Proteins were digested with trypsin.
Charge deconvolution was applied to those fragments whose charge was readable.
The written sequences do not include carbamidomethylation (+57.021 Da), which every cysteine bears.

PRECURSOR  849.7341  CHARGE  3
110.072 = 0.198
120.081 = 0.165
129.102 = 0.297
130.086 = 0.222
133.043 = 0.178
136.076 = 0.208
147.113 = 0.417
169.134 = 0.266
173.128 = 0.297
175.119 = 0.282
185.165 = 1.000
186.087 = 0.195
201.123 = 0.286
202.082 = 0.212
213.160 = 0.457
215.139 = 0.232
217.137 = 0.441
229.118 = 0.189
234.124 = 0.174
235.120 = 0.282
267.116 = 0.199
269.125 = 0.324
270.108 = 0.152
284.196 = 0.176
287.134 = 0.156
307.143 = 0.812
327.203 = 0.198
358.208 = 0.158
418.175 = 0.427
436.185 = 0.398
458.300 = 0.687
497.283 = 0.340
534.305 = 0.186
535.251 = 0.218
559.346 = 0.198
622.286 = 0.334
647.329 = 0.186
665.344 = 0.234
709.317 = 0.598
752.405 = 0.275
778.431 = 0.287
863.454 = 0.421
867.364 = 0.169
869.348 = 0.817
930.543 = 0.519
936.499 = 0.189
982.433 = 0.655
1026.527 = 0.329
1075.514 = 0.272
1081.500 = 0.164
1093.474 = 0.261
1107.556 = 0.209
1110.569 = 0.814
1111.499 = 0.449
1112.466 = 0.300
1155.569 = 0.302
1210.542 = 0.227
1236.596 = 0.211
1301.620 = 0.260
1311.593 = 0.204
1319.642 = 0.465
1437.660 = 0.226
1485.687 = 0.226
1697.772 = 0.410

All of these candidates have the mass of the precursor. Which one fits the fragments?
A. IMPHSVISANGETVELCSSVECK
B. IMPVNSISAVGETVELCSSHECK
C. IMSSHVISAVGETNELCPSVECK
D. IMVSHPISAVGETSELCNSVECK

Choice A, IMPHSVISANGETVELCSSVECK.

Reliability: very high
Identified fragments: 110.072 imm. H, 129.102 y1-18, 130.086 y1-17, 133.043 imm. C(cam), 147.113 y1, 217.137 a2, 307.143 y2, 418.175 y3-18, 436.185 y3, 534.305 int PHSVI, 535.251 y4, 622.286 y5, 647.329 b6-18, 665.344 b6, 709.317 y6, 778.431 b7, 869.348 y7, 936.499 b9, 982.433 y8, 1093.474 y9-18, 1107.556 b11, 1210.542 y10, 1236.596 b12, 1311.593 y11, 1319.642 b13-18